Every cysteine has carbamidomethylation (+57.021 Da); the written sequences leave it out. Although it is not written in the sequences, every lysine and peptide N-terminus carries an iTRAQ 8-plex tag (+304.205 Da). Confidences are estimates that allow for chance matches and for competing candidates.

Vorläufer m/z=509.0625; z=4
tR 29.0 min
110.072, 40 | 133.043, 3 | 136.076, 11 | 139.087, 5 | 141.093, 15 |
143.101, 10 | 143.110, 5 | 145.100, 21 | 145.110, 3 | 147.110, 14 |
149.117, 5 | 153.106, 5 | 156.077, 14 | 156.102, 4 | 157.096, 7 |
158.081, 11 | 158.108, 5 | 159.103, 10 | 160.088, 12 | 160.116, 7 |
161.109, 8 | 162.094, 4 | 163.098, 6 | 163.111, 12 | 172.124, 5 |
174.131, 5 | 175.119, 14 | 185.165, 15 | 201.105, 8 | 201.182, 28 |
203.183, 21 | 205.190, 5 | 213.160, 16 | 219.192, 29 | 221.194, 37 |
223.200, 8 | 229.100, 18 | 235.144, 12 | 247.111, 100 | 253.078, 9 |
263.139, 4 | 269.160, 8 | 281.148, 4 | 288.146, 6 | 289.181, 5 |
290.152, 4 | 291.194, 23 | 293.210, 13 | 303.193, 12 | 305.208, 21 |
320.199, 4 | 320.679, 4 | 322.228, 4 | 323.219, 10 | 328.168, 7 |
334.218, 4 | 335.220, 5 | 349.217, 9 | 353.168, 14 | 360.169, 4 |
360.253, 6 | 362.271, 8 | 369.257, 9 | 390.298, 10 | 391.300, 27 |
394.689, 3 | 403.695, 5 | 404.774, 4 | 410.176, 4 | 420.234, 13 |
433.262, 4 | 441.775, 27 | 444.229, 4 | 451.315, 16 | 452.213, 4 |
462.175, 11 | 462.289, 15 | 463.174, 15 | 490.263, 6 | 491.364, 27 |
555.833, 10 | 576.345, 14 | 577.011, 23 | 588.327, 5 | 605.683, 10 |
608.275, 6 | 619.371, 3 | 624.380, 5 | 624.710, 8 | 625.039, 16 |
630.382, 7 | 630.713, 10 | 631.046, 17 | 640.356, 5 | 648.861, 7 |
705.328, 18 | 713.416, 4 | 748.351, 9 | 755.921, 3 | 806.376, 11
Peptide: KADIDQFKR (0.90)
Error: +0.6 ppm | Taxon: Penaeus vannamei | Precursor neutral mass: 2032.221 Da | Order taken from the database: I4-D5, Q6-K8
Peak annotations: 175.119: y1, 441.775: y4^2, 555.833: y6^2, 648.861: y8^2, 369.257: b1^2, 404.774: b2^2, 462.289: b3^2, 576.345: b5^2, 433.262: y4-17^2, 640.356: y8-17^2

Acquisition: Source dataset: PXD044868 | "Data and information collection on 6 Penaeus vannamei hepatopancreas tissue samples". Taxon: Penaeus vannamei. Sample conditions: material: hepatopancreas; treatment: white spot syndrome virus infection; time: 12 h post infection. The protease here was trypsin. Acquired on Q Exactive HF.